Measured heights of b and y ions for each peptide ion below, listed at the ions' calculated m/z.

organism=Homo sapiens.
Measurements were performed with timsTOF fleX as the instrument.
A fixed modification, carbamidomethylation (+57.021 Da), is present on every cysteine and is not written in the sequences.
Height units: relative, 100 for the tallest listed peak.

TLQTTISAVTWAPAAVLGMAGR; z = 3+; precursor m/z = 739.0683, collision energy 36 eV
```
[700.379,1.1] (y14^2+)
[886.480,0.6] (y18^2+)
[915.515,5.2] (b9)
[937.004,0.4] (y19^2+)
[942.519,100.0] (y10)
[1001.033,0.2] (y20^2+)
[1013.556,14.3] (y11)
[1016.562,6.7] (b10)
[1057.575,0.3] (y21^2+)
[1199.635,0.2] (y12)
[1273.679,0.2] (b12)
```

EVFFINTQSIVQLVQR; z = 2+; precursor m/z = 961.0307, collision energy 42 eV
```
[851.430,6.6] (b7)
[855.541,25.8] (y7)
[942.573,100.0] (y8)
[979.488,47.5] (b8)
[1066.520,30.8] (b9)
[1070.632,81.8] (y9)
[1171.679,32.3] (y10)
[1179.604,20.7] (b10)
[1285.722,25.2] (y11)
```

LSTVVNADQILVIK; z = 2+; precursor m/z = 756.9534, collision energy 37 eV
```
[899.556,100.0] (y8)
[928.473,20.0] (b9)
[1013.599,88.6] (y9)
[1041.557,51.4] (b10)
[1112.667,31.4] (y10)
```

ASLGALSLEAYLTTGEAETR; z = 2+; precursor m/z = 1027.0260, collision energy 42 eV
```
[842.462,46.6] (b9)
[864.406,17.2] (y8)
[913.499,53.5] (b10)
[977.490,20.7] (y9)
[1076.562,100.0] (b11)
[1140.553,74.1] (y10)
[1189.646,37.9] (b12)
[1211.590,93.1] (y11)
```

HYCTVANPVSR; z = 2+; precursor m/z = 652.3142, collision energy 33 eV
```
[562.208,34.4] (b4)
[643.352,57.1] (y6)
[843.468,18.5] (y8)
[846.356,42.0] (b7)
[943.409,26.9] (b8)
[1003.499,100.0] (y9)
[1166.562,47.9] (y10)
```

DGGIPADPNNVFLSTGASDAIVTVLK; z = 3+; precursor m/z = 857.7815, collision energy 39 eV
```
[837.374,8.1] (b9)
[858.529,20.6] (y8)
[945.562,100.0] (y9)
[951.417,19.1] (b10)
[973.533,28.7] (y19^2+)
[1016.599,58.1] (y10)
[1050.485,17.7] (b11)
[1073.620,19.8] (y11)
[1115.092,33.8] (y22^2+)
[1171.634,25.7] (y23^2+)
[1197.553,50.7] (b12)
[1261.700,36.8] (y13)
```

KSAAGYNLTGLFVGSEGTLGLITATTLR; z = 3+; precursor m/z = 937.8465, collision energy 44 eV
```
[692.336,7.4] (b7)
[888.551,32.6] (y8)
[906.468,40.0] (b9)
[933.983,34.1] (b19^2+)
[945.573,38.5] (y9)
[962.494,77.8] (b20^2+)
[963.489,39.3] (b10)
[1004.060,48.1] (y20^2+)
[1019.036,100.0] (b21^2+)
[1058.657,17.8] (y10)
[1076.573,53.3] (b11)
[1126.102,16.3] (b23^2+)
[1159.704,61.5] (y11)
[1223.642,20.0] (b12)
```

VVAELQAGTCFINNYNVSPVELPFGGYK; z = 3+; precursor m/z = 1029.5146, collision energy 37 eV
```
[781.424,12.6] (y7)
[842.422,36.8] (y15^2+)
[869.473,10.5] (b9)
[899.444,51.6] (y16^2+)
[910.467,53.7] (y8)
[955.986,67.4] (y17^2+)
[1009.535,37.9] (y9)
[1029.503,34.7] (b10)
[1029.520,51.6] (y18^2+)
[1106.588,71.6] (y10)
[1193.620,100.0] (y11)
[1289.656,83.2] (b12)
[1292.688,72.6] (y12)
```

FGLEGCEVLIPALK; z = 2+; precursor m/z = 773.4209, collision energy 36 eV
```
[882.566,52.5] (y8)
[892.387,26.3] (b8)
[1005.471,100.0] (b9)
[1042.597,52.5] (y9)
[1099.618,10.1] (y10)
[1118.555,30.3] (b10)
[1228.661,24.2] (y11)
```